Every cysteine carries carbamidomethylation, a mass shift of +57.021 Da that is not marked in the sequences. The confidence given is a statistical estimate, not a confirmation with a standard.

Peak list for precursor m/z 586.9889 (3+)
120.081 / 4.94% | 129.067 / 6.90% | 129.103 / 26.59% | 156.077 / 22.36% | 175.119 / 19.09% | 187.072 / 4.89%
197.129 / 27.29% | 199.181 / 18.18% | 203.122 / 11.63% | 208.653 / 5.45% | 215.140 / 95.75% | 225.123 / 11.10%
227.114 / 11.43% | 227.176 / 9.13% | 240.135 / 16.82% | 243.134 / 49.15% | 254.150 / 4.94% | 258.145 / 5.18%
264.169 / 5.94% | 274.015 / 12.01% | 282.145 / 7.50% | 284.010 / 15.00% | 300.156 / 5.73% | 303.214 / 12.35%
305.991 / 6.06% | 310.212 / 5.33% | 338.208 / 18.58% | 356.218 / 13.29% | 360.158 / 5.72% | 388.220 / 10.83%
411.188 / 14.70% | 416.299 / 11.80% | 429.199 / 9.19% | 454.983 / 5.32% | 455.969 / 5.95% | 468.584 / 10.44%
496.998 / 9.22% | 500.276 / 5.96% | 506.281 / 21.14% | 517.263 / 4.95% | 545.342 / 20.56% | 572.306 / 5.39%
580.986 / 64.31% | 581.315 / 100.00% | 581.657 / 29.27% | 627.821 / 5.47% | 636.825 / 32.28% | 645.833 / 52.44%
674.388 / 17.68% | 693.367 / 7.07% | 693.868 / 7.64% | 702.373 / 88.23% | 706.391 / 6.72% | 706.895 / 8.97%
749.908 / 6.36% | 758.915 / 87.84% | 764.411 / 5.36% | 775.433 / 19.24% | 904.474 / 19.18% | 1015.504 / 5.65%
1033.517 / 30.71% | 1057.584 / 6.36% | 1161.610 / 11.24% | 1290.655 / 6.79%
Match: Q(deam)IILEKEETEELKR [0.99]
Modified residues: deamidation on Q1; Calculated mass: 1757.9411 Da; Precursor mass error: +2.1 ppm; Explained intensity: 77%; Observed mass: 1757.945 Da; Order taken from the database: Q1-I2
Annotation: y1 175.119, y2 303.214, y3 416.299, y3²⁺ 208.653, y4 545.342, y5 674.388, y6 775.433, y6²⁺ 388.220, y7 904.474, y8 1033.517, y8²⁺ 517.263, y9 1161.610, y9²⁺ 581.315, y10 1290.655, y10²⁺ 645.833, y11²⁺ 702.373, y11³⁺ 468.584, y12²⁺ 758.915, y12³⁺ 506.281, b2 243.134, b3 356.218, y4-H2O²⁺ 264.169, y8-H2O 1015.504, y9-H2O²⁺ 572.306, y10-H2O²⁺ 636.825, y11-H2O²⁺ 693.367, y12-H2O²⁺ 749.908, b2-H2O 225.123, b3-H2O 338.208, a2 215.140, parent-H2O³⁺ 580.986, internal II-CO 199.181, internal II 227.176, internal EK-H2O 240.135, internal EK 258.145, internal LEKE 500.276, y11-H2O²⁺ isotope 693.868

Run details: Sample: Homo sapiens. The proteins underwent trypsin digestion. Peptides were fragmented with HCD.